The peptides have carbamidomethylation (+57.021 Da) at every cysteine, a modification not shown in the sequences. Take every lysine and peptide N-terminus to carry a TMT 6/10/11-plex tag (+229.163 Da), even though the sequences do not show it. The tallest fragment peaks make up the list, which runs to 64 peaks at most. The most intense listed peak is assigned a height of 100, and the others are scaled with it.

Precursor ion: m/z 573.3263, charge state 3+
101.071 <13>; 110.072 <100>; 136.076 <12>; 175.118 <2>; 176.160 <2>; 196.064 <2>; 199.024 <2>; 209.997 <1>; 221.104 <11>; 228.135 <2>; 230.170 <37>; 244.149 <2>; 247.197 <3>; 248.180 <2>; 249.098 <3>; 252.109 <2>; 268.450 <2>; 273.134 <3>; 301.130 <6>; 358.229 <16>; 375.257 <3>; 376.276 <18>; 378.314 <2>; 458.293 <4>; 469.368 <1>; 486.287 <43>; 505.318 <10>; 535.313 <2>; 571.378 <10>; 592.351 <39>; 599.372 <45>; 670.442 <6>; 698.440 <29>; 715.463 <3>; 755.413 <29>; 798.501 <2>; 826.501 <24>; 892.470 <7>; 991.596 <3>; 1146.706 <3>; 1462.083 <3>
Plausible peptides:
1. QQLVQHYSEK (prob. 99%)
Molecular formula: C71[13C]8H126N18[15N]2O22
Share of listed intensity explained: 89%
Bond coverage: 9 of 9
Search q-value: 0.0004
Source protein: Isoform 2 of Tyrosine-protein kinase Fyn (FYN, P06241-2)
Termini: one end was not made by the enzyme
Order not fixed by the main ion series: none
Fragment matches:
mz,ion
101.071,immonium Q
110.072,immonium H
136.076,immonium Y
228.135,int. VQ
230.170,cleaved tag
273.134,int. HY-CO
301.130,int. HY
358.229,b1+
376.276,y1+
458.293,a2+
486.287,b2+
505.318,y2+
571.378,a3+
592.351,y3+
599.372,b3+
670.442,a4+
698.440,b4+
755.413,y4+
798.501,a5+
826.501,b5+
892.470,y5+

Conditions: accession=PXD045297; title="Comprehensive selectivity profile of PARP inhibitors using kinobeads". In terms of species, the sample is from Homo sapiens. The sample: material: lysate mix of HEK293, K-562, HepG2 cells and placenta; method: kinobeads pull-down, TMT labelled. Protease for the digest: trypsin.